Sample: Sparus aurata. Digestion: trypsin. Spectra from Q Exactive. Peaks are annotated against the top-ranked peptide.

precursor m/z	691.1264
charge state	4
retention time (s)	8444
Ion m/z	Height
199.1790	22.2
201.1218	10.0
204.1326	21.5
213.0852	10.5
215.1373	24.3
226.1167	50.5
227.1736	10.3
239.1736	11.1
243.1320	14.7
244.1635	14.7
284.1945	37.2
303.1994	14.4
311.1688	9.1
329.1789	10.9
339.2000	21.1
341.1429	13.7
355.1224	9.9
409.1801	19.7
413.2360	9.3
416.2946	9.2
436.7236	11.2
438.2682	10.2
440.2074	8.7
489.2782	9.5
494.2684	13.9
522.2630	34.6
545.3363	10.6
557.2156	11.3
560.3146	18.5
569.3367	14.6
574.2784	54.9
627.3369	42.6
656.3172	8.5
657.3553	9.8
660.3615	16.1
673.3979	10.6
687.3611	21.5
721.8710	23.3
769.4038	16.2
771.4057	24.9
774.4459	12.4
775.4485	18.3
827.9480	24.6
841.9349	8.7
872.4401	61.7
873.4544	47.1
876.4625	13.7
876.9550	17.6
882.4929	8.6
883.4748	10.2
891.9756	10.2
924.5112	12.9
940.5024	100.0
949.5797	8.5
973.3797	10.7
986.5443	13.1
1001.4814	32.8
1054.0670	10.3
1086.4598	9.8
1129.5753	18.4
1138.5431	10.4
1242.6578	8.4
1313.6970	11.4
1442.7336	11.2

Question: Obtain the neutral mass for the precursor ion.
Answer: In daltons, 2760.476, from (m/z − 1.00728) × 4.

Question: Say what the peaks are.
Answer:
m/z 416.2946: y3+ +LRK
m/z 545.3363: y4+ +E
m/z 660.3615: y5+ +D
m/z 872.4401: y7+ +PD
m/z 436.7236: y7++
m/z 1001.4814: y8+ +E
m/z 1129.5753: y9+ +K
m/z 1242.6578: y10+ +L
m/z 1313.6970: y11+ +A
m/z 657.3553: y11++
m/z 1442.7336: y12+ +E
m/z 721.8710: y12++
m/z 771.4057: y13++ +V
m/z 827.9480: y14++ +L
m/z 891.9756: y15++ +Q
m/z 940.5024: y16++ +P
m/z 627.3369: y16+++
m/z 1054.0670: y19++ +GGI
m/z 284.1945: b3+ +VAL
m/z 769.4038: b8+
m/z 882.4929: b9+ +I
m/z 199.1790: int(LI-CO)
m/z 213.0852: int(PD)
m/z 215.1373: int(IE-CO)
m/z 226.1167: int(PQ)
m/z 227.1736: int(LI)
m/z 243.1320: int(IE)
m/z 339.2000: int(IPQ)
m/z 413.2360: int(LVEA)
m/z 438.2682: int(PQLV)

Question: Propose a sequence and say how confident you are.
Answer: {"VALIEEGGIPQLVEALKEPDDELRK": "90%"}

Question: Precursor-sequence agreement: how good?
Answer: The m/z calculates to 691.1300, so the error is -5.2 ppm.

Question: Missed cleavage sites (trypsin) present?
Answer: Cleavage was missed after K17 and R24, for a total of 2.

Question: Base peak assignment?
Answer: The ion observed at m/z 940.5024 is y16++. It represents the last 16 residues (PQLVEALKEPDDELRK), charge 2+.